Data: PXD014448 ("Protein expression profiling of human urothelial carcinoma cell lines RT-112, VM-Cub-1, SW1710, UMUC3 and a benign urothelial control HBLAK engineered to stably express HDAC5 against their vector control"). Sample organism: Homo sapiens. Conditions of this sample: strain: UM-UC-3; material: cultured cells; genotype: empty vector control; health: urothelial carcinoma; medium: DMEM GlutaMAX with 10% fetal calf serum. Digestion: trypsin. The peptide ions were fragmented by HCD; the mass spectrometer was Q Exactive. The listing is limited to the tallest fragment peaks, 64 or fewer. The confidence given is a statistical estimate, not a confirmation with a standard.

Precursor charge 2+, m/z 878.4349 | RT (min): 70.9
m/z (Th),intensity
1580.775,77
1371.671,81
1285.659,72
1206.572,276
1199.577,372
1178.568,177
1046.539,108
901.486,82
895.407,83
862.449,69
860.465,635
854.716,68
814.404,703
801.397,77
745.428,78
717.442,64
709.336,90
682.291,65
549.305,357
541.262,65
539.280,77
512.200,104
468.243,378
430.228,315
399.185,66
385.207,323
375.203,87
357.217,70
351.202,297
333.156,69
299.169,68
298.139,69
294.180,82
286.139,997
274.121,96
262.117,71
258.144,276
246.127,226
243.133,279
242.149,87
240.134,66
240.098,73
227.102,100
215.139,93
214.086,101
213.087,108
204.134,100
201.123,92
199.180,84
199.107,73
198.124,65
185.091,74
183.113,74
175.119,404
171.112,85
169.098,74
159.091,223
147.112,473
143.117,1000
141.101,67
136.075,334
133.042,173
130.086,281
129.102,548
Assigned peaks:
143.12: a1
286.14: b2
129.10: y1-H2O
147.11: y1
468.24: b4-H2O
1199.58: y11
385.21: b3
430.23: y4
130.09: y1-NH3
243.13: internal-IE
258.14: a2
213.09: internal-PD
204.13: y2
227.10: internal-EP
215.14: internal-IE-CO
201.12: internal-VT
171.11: b1
1371.67: y13
539.28: b5-H2O
801.40: y7
183.11: internal-VT-H2O
169.10: internal-AP
185.09: internal-PD-CO
199.11: internal-EP-CO
141.10: internal-AP-CO
399.19: internal-PDVS
541.26: y5-H2O
Top hit: [+57.0215]-IDVTAPDVSIEEPEGK
Confidence in the match: 0.90
Mods: carbamidomethylation on the N-terminus
Elemental formula: C75H122N18O30
Precursor mass error: -1.2 ppm
Share of listed intensity explained: 53%
Bonds covered: 8 of 15
Species: Homo sapiens